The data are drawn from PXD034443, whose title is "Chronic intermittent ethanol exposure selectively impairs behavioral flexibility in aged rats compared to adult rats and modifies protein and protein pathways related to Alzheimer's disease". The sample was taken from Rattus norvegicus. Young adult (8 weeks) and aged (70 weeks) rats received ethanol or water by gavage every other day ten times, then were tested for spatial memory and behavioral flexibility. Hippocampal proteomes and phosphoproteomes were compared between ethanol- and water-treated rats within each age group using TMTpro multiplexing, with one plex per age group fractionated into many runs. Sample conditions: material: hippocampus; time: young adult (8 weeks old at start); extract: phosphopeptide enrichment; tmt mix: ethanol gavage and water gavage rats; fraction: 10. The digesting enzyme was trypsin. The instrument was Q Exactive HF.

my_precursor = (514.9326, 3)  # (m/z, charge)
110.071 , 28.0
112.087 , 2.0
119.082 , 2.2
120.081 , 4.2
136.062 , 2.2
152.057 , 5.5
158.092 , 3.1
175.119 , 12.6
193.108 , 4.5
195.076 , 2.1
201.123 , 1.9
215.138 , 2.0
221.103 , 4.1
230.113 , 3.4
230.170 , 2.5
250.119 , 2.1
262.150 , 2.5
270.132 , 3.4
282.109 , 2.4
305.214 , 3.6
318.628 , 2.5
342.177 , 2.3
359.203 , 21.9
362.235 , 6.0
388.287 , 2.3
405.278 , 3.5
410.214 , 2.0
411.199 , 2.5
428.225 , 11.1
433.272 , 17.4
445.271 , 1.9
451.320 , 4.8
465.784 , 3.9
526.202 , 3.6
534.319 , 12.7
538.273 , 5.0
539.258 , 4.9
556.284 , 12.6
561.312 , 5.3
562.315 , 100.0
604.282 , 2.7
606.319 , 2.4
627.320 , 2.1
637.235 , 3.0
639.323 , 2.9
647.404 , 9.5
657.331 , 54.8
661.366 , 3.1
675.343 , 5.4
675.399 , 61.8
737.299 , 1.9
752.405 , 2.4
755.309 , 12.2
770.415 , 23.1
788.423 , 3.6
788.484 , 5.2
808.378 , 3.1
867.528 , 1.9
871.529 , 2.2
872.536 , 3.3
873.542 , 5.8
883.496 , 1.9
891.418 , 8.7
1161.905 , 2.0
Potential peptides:
  [+304.2071]-GAEIITQS[+79.9663]PSR (prob. 99%)
Theoretical neutral mass: 1541.7775 Da
Matched intensity: 73%
Bond coverage: 9 of 10
From protein: Microtubule-associated protein 2 (Map2, P15146)
Location: 1809-1819
Protein's organism: Rattus norvegicus
Neutral mass: 1541.776 Da
Ions assigned: 112.087: R-NH3 immonium | 158.092: y1-NH3 | 175.119: y1 | 215.138: IT internal | 230.113: TQ internal | 262.150: y2 | 305.214: whole tag | 318.628: y5-H2O 2+ | 342.177: y3-NH3 | 359.203: y3 | 362.235: b1 | 405.278: a2 | 428.225: y4-H3PO4 | 433.272: b2 | 526.202: y4 | 534.319: a3 | 556.284: y5-H3PO4 | 562.315: b3 | 637.235: y5-NH3 | 647.404: a4 | 657.331: y6-H3PO4 | 675.399: b4 | 737.299: y6-H2O | 755.309: y6 | 770.415: y7-H3PO4 | 788.484: b5 | 883.496: y8-H3PO4